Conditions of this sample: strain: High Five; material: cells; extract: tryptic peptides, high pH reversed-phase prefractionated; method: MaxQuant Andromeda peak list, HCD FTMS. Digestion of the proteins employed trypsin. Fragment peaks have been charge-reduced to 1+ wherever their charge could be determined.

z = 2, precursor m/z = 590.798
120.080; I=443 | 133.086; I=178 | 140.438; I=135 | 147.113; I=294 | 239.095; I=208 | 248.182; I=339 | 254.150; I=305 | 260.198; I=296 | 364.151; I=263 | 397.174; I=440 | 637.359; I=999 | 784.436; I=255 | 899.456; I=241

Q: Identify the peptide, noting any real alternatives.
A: [Gln->pyro-Glu]-QGIDFFTELK
Confidence: 0.99
Alternatives: -

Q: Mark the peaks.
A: y1 (147.113), y2 (260.198), y5 (637.359), y7 (899.456), b4 (397.174), a3 (254.150), imm. F (120.080)